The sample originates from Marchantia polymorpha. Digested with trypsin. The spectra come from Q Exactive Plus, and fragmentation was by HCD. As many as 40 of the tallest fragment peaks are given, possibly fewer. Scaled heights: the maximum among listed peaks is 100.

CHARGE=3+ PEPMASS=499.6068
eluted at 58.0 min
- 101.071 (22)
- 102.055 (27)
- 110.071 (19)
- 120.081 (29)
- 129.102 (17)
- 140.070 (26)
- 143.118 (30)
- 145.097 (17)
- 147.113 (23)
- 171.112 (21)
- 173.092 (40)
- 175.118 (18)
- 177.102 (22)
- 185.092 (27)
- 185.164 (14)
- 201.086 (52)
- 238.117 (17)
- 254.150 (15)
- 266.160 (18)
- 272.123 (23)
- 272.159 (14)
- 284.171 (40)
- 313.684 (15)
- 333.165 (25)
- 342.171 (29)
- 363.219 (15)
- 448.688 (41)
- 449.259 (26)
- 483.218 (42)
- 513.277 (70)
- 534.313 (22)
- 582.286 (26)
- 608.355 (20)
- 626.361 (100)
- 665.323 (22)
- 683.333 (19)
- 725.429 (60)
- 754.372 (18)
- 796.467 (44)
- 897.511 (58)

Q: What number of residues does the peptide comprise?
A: Peptide length = 14 residues.

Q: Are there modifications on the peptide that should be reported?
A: Modifications to report: none.

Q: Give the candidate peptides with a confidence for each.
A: QTAEAVTAVLTQHK
Confidence: 99%

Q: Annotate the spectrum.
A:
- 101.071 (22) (a1+)
- 102.055 (27) (imm. E)
- 110.071 (19) (imm. H)
- 120.081 (29) (none)
- 129.102 (17) (y1-H2O+)
- 140.070 (26) (none)
- 143.118 (30) (AV-CO internal)
- 145.097 (17) (TA-CO internal)
- 147.113 (23) (y1+)
- 171.112 (21) (AV internal)
- 173.092 (40) (TA internal)
- 175.118 (18) (none)
- 177.102 (22) (none)
- 185.092 (27) (none)
- 185.164 (14) (none)
- 201.086 (52) (AE internal)
- 238.117 (17) (none)
- 254.150 (15) (AVT-H2O internal)
- 266.160 (18) (y2-H2O+)
- 272.123 (23) (AEA internal)
- 272.159 (14) (AVT internal)
- 284.171 (40) (y2+)
- 313.684 (15) (y5++)
- 333.165 (25) (none)
- 342.171 (29) (none)
- 363.219 (15) (y6++)
- 448.688 (41) (none)
- 449.259 (26) (y8++)
- 483.218 (42) (b5-H2O+)
- 513.277 (70) (y4+)
- 534.313 (22) (y10++)
- 582.286 (26) (b6-H2O+)
- 608.355 (20) (y5-H2O+)
- 626.361 (100) (y5+)
- 665.323 (22) (none)
- 683.333 (19) (b7-H2O+)
- 725.429 (60) (y6+)
- 754.372 (18) (b8-H2O+)
- 796.467 (44) (y7+)
- 897.511 (58) (y8+)

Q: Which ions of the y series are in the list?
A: y1, y2, y4, y5, y6, y7, y8 and y10.